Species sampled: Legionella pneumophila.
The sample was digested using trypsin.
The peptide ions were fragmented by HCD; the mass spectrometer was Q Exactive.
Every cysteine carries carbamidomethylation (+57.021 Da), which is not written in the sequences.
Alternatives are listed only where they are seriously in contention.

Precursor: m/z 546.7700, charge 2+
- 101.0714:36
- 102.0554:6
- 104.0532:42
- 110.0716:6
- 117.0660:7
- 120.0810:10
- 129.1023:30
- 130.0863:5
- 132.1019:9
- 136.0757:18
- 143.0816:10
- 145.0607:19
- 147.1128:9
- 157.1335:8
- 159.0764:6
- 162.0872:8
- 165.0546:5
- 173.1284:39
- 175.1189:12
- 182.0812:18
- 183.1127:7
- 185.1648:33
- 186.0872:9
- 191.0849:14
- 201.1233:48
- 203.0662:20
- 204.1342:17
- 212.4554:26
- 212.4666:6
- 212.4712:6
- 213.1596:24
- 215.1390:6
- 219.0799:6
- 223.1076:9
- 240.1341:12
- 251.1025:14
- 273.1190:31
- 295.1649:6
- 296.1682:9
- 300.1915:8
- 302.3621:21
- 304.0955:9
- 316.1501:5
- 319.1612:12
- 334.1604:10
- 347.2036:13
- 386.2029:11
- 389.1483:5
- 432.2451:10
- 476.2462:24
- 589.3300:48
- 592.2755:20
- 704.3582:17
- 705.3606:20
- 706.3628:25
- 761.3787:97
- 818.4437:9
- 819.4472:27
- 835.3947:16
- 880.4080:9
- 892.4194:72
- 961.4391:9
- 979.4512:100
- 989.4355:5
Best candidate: ISMGDIETAR (prob. 0.99)
Mods: none
Elemental formula: C44H77N13O17S
Theoretical neutral mass: 1091.5281 Da
Precursor mass error: -2.4 ppm
Share of listed intensity explained: 47%
Measured neutral mass: 1091.525 Da
Termini: one end was not made by the enzyme
Order taken from the database: T8-A9
Interpreted peaks: 175.1189: y1 | 347.2036: y3 | 476.2462: y4 | 589.3300: y5 | 704.3582: y6 | 761.3787: y7 | 892.4194: y8 | 979.4512: y9 | 201.1233: b2 | 961.4391: y9-H2O | 183.1127: b2-H2O | 173.1284: a2 | 191.0849: int SM-CO | 219.0799: int SM | 304.0955: int MGD | 102.0554: imm(E) | 104.0532: imm(M)